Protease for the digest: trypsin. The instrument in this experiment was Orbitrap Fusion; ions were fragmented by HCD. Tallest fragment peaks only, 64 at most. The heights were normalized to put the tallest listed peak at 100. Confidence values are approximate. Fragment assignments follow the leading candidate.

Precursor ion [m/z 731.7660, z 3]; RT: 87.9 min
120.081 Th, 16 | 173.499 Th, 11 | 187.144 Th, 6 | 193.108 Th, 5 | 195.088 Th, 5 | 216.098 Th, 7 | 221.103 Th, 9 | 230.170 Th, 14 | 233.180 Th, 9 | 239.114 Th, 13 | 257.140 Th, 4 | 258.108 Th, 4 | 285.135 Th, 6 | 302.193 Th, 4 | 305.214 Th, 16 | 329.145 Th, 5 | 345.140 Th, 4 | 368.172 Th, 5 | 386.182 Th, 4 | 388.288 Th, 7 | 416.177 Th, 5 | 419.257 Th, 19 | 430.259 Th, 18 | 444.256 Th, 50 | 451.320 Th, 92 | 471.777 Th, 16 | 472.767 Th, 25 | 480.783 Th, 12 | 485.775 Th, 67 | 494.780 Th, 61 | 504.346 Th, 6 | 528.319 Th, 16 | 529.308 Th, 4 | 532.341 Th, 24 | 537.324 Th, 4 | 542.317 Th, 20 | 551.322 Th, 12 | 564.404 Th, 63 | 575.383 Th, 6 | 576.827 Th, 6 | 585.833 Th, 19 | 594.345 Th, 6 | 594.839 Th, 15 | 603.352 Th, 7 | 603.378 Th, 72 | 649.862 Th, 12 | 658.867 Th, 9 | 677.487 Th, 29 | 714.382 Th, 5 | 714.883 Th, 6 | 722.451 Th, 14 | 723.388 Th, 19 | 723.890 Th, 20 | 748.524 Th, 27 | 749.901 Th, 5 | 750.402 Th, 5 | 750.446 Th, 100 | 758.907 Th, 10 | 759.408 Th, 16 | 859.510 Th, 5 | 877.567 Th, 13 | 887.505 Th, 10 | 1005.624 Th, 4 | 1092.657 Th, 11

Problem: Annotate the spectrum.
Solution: 120.081: F immonium | 216.098: int SQ | 221.103: int HT-H2O | 239.114: int HT | 257.140: int FH-CO | 258.108: int QE | 285.135: int FH | 305.214: cleaved tag | 329.145: int QEA | 345.140: int SQE | 368.172: int FHT-H2O | 386.182: int FHT | 416.177: int SQEA | 419.257: b1 | 444.256: b5(2+) | 451.320: y1 | 485.775: b6-H2O(2+) | 494.780: b6(2+) | 504.346: a2 | 532.341: b2 | 542.317: b7-H2O(2+) | 551.322: b7(2+) | 564.404: y2 | 575.383: a3 | 585.833: b8-H2O(2+) | 594.839: b8(2+) | 603.378: b3 | 649.862: b9-H2O(2+) | 658.867: b9(2+) | 677.487: y3 | 714.382: b10-H2O(2+) | 714.883: b10-H2O(2+) iso1 | 722.451: a4 | 723.388: b10(2+) | 723.890: b10(2+) iso1 | 748.524: y4 | 749.901: b11-H2O(2+) | 750.402: b11-H2O(2+) iso1 | 750.446: b4 | 758.907: b11(2+) | 759.408: b11(2+) iso1 | 859.510: a5 | 877.567: y5 | 887.505: b5 | 1005.624: y6 | 1092.657: y7

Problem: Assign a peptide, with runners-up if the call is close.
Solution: [TMTpro]-NLAFHTLSQEALLK[TMTpro]
Chance of being right: 99%